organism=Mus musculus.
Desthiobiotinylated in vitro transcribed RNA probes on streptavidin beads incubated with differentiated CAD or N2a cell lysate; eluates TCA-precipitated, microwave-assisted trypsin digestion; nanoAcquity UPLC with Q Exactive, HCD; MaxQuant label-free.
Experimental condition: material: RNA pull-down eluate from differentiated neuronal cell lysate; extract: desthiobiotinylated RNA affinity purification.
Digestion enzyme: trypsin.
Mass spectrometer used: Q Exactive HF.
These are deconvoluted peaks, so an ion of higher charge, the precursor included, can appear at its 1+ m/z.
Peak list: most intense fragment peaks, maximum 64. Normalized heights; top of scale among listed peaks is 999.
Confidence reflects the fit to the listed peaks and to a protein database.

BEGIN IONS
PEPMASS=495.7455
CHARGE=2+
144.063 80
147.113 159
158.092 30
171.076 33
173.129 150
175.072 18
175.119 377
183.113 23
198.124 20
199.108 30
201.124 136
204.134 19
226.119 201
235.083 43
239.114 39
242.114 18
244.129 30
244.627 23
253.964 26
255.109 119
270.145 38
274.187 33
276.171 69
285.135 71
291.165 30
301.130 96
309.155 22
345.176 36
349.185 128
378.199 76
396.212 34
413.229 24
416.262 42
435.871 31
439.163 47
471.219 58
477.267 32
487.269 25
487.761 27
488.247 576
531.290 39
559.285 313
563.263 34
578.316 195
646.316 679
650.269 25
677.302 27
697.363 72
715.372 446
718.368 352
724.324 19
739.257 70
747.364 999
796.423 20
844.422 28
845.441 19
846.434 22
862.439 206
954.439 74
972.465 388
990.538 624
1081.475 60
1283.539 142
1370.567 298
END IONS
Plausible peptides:
1. GSVTSAPTDR (confident)
Modifications: none
Error: -1.4 ppm
Explained intensity: 45%
Species: Mus musculus
Stretches of unproven order: G1-S2, P7-D9
Fragment ions:
mz,ion
158.09,y1-NH3
173.13,int VT-CO
175.12,y1
183.11,int VT-H2O
199.11,int PT
201.12,int VT
226.12,b3-H2O
244.13,b3
270.15,int APT
345.18,b4
471.22,y4-NH3
488.25,y4
559.29,y5
646.32,y6
747.36,y7
846.43,y8